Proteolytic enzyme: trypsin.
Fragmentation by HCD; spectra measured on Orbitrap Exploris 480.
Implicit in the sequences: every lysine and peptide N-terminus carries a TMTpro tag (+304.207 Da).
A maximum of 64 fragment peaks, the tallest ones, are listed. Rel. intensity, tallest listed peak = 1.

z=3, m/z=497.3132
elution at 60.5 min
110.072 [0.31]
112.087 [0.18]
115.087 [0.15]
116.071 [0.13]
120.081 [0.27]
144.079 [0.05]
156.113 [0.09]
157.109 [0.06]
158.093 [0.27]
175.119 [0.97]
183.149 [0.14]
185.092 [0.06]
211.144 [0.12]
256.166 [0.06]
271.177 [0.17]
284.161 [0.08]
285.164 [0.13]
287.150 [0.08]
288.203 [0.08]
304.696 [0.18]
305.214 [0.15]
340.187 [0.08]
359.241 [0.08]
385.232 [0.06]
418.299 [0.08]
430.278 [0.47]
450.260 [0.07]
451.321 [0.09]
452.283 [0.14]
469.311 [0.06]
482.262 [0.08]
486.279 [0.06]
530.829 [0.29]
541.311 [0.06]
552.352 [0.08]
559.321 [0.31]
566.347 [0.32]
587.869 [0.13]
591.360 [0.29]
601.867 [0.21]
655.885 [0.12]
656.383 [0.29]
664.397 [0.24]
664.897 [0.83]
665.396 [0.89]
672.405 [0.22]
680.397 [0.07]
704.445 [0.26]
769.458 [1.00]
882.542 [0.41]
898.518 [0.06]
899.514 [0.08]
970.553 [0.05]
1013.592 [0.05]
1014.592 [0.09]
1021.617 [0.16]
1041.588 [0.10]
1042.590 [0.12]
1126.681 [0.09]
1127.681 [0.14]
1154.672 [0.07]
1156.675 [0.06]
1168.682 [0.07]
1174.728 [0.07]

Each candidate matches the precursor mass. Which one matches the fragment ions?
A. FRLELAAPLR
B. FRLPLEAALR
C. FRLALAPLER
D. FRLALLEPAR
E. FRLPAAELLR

B
b and y ions with a match: 8 for A, 14 for B, 6 for C, 6 for D and 9 for E.

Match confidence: 0.99
Matched peaks:
112.087,Imm-R-NH3
120.081,Imm-F
157.109,y(1)-H2O
158.093,y(1)-NH3
175.119,y(1)
183.149,int. LP-CO
211.144,int. LP
256.166,int. AAL
271.177,y(2)-NH3
288.203,y(2)
304.696,b(2)++
305.214,whole tag
340.187,int. PLE
359.241,y(3)
385.232,y(7)++
430.278,y(4)
452.283,b(1)
482.262,int. PLEAA
530.829,b(6)++
541.311,y(5)-H2O
559.321,y(5)
566.347,b(7)++
591.360,b(2)-NH3
601.867,b(8)++
672.405,y(6)
704.445,b(3)-NH3
769.458,y(7)
882.542,y(8)
1021.617,y(9)-NH3